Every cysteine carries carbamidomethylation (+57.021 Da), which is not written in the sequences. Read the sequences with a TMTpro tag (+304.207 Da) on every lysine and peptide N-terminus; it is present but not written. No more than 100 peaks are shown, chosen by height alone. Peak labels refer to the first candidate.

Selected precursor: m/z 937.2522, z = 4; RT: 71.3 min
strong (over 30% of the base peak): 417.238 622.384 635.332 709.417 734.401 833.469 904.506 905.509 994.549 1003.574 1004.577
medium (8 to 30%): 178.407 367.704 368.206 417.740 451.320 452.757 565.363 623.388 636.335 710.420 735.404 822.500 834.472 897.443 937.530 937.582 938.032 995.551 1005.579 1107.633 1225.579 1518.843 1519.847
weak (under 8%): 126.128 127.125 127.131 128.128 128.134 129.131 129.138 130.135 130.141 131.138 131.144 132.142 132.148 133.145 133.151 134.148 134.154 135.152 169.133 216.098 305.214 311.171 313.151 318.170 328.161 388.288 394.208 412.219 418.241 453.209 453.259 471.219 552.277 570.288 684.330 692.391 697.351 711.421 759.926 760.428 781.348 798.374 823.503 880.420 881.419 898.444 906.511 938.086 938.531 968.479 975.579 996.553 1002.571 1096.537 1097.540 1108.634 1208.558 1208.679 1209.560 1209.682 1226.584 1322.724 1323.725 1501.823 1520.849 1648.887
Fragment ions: y1 +K at 451.320, y2 +N at 565.363, y3 +G at 622.384, y4 +S at 709.417, y5 +I at 822.500, y7 +GD at 994.549, y8 +L at 1107.633, y9 +T at 1208.679, y10 +N at 1322.724, y12 +PV at 1518.843, y12++ at 759.926, b3 +SNE at 635.332, b4 +V at 734.401, b5 +V at 833.469, b6 +A at 904.506, b7 +V at 1003.574, y4-NH3 at 692.391, y12-NH3 at 1501.823, a7 at 975.579, int TN at 216.098, int PVN at 311.171, int PTN at 313.151, int VNN at 328.161, int VPTN at 412.219, int PTNGT at 471.219, int PTNGTV at 570.288, intact tag at 305.214, reporter at 126.128, reporter at 127.125, reporter at 127.131, reporter at 128.128, reporter at 128.134, reporter at 129.131, reporter at 129.138, reporter at 130.135, reporter at 130.141, reporter at 131.138, reporter at 131.144, reporter at 132.142, reporter at 132.148, reporter at 133.145, reporter at 133.151, reporter at 134.148, reporter at 134.154, reporter at 135.152, y3 isotope at 623.388, b3 isotope at 636.335, y4 isotope at 710.420, y4 2nd isotope at 711.421, b4 isotope at 735.404, y12++ isotope at 760.428, y5 isotope at 823.503, b5 isotope at 834.472, b6 isotope at 905.509, b6 2nd isotope at 906.511, y7 isotope at 995.551, y7 2nd isotope at 996.553, b7 isotope at 1004.577, b7 2nd isotope at 1005.579, y8 isotope at 1108.634, y9 isotope at 1209.682, y10 isotope at 1323.725, y12 isotope at 1519.847, y12 2nd isotope at 1520.849
ID: SNEVVAVPTNGTVNNVAQEPVNTLGDISGNK
Conf.: 0.99
Alternative assignments: none found
Modifications: only the fixed ones
Molecular formula: C147[13C]14H267N41[15N]4O56
Share of listed intensity explained: 72%
Cleavages seen: 15 of 30
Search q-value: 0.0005
Taxon: Homo sapiens
Stretches of unproven order: S1-E3, P8-E19, P20-V21, G25-D26

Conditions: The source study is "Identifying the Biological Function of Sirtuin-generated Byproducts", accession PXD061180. Material from Homo sapiens was analysed. Sample conditions: strain: HCT116; material: cell lysate; extract: soluble fraction after 48-58 °C heat gradient; multiplexed treatments: water control, O-acetyl-ADP-ribose, ADP-ribose, nicotinamide, NAD, AMP (1 mM each). Digestion of the proteins employed trypsin. Mass spectrometer Orbitrap Fusion Lumos, fragmentation HCD.